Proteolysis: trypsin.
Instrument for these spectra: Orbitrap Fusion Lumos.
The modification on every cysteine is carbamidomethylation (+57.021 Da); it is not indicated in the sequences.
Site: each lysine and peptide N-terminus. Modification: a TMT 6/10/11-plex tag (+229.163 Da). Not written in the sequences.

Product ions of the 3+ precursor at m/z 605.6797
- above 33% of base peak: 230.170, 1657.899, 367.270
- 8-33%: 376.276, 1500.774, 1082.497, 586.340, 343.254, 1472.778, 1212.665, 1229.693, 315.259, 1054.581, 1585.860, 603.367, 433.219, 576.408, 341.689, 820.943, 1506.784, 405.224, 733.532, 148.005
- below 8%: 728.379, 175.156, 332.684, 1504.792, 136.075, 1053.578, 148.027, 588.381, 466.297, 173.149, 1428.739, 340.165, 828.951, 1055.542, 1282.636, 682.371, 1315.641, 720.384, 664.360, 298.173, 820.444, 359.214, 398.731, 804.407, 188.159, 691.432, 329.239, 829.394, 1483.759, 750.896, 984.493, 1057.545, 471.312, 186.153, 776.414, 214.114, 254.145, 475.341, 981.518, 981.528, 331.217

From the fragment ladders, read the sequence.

Precursor at m/z 605.6797 and 3+, hence neutral mass 1814.017 Da.

y ions in order from the C-terminus, measured from water plus a proton (19.018):
y1 376.276: +357.258 = K(+229.16)
y2 733.532: +357.256 = K(+229.16)
y ion 1229.693: +496.161 = an unread stretch
y ion 1472.778: +243.085 = a mass that would fit D + Q, or E + N, or G + W
Difference between MH+ and the last y ion: 342.25 = L/I with the terminal +229.16

b series (read from the N-terminus; start 1.007, a proton):
b1 343.254: +342.247 = L/I with the terminal +229.16
b2 471.312: +128.058 = Q
b3 586.340: +115.028 = D
b ion 804.407: +218.067 = a mass that would fit A + M(+15.99), or M + S
b ion 1082.497: +278.090 = a mass that would fit D + Y, or F + M, or M + M(+15.99)
Remaining mass between the last b ion and MH+ - H2O: 714.52 = a mass that would fit K(+229.16) + K(+229.16)

Partial sequence: LQD[gap 218.067][gap 278.090]KK. Read L as L or I.

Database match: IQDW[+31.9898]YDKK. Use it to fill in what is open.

- W[+31.9898]: calculated 218.069, observed 218.067
- YD: calculated 278.090, observed 278.090
Whole peptide: calculated 1814.018 Da, measured 1814.017.

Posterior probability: 90%
Fragment matches: 376.28 is y1, 733.53 is y2, 367.27 is y2++, 1229.69 is y5, 1472.78 is y7, 343.25 is b1, 471.31 is b2, 586.34 is b3, 804.41 is b4, 1082.50 is b6, 720.38 is b7++, 1212.67 is y5-NH3, 728.38 is y7-NH3++, 315.26 is a1, 776.41 is a4, 136.08 is imm(Y), 230.17 is cleaved tag